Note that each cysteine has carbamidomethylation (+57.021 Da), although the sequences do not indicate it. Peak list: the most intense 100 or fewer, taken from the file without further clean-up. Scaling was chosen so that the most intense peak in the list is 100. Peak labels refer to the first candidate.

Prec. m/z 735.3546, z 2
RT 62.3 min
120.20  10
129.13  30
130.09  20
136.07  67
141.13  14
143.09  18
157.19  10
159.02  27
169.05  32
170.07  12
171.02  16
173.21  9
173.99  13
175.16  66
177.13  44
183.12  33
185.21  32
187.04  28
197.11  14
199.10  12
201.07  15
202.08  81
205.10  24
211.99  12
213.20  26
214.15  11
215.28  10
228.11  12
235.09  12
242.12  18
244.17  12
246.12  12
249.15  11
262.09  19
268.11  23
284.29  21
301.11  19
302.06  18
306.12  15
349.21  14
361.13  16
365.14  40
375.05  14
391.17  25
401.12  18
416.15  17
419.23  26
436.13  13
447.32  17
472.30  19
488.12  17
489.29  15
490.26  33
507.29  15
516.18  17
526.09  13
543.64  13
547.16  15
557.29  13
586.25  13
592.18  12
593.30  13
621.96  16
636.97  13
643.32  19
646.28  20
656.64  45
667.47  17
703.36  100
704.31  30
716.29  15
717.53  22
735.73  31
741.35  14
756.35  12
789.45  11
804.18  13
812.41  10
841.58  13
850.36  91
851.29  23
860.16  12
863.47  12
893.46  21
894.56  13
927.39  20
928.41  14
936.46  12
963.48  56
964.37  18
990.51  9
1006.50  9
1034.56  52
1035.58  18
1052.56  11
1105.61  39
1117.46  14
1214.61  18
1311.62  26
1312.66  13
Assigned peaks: 120.20 [F immonium]; 136.07 [Y immonium]; 175.16 [y1]; 202.08 [b2]; 365.14 [b3]; 419.23 [b4-NH3]; 436.13 [b4]; 490.26 [b5-NH3]; 507.29 [b5]; 646.28 [y6]; 703.36 [y7]; 704.31 [y7 13C]; 850.36 [y8]; 851.29 [y8 13C]; 963.48 [y9]; 964.37 [y9 13C]; 1034.56 [y10]; 1035.58 [y10 13C]; 1105.61 [y11]
Ranking:
1. SNYAALFGPTTGDR, 99%
Modified residues: none | Chemical formula: C64H96N18O22 | Calculated monoisotopic mass: 1468.6947 Da | Precursor error: -0.0 ppm | Explained intensity: 37% | Bonds covered: 8 of 13 | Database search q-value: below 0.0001 | From protein: Urease subunit alpha (ureC, A0QYE0) | Protein's organism: Mycolicibacterium smegmatis | Residues the ladder does not order: S1-N2, P9-D13

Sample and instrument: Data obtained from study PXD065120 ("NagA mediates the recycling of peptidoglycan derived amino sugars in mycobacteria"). Material from Mycolicibacterium smegmatis was analysed. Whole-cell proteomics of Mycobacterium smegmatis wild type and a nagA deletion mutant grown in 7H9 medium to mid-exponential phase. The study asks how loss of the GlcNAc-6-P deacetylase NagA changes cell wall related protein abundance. Sample details: material: whole cells; medium: Middlebrook 7H9; time: mid-exponential phase (OD600 0.8); genotype: nagA deletion mutant. Protease: trypsin. Instrument: Orbitrap Fusion. MS2 resolution: low (0.5 m/z tolerance).